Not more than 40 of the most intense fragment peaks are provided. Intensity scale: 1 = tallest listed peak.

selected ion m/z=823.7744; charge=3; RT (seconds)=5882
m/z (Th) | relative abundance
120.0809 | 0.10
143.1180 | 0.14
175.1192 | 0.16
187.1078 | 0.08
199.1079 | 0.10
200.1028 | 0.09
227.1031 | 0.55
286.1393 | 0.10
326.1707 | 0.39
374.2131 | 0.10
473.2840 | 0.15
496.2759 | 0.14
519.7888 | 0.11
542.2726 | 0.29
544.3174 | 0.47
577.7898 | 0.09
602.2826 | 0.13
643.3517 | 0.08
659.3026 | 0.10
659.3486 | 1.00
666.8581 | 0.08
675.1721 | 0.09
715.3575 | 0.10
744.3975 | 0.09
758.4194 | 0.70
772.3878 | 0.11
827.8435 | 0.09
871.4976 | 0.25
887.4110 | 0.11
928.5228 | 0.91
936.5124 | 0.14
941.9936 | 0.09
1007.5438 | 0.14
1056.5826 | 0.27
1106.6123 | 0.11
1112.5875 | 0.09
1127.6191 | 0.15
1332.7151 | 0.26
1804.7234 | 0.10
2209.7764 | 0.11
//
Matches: {"GLPEVFEGIDLTAAQGLVDAVQAR": 0.99}
Modifications: none | Chemical formula: C109H177N29O36 | Precursor error: +4.2 ppm | Explained intensity: 76% | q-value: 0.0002 | Stretches of unproven order: G1-V5, G8-A13, Q22-A23
Peak assignments:
175.1192 → y1
374.2131 → y3
473.2840 → y4
544.3174 → y5
659.3486 → y6
758.4194 → y7
871.4976 → y8
928.5228 → y9
1056.5826 → y10
1127.6191 → y11
496.2759 → b5
643.3517 → b6
772.3878 → b7
519.7888 → y10-18^2
143.1180 → a2
744.3975 → a7
199.1079 → int. PE-28
200.1028 → int. AQ
227.1031 → int. PE
286.1393 → int. GID
326.1707 → int. PEV
602.2826 → int. PEVFE
659.3026 → int. PEVFEG
120.0809 → imm. F

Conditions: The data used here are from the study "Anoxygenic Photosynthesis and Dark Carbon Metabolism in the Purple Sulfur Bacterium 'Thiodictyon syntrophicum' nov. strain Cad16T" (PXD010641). Derived from Candidatus Thiodictyon syntrophicum str. Cad16. Sample conditions: strain: Cad16T; genome: GCA_002813775.1; material: cells from in situ dialysis bag culture; medium: autotrophic Pfennig's medium II; setting: Lake Cadagno chemocline, in situ. The proteins underwent trypsin digestion. Instrument and fragmentation method: Q Exactive, HCD.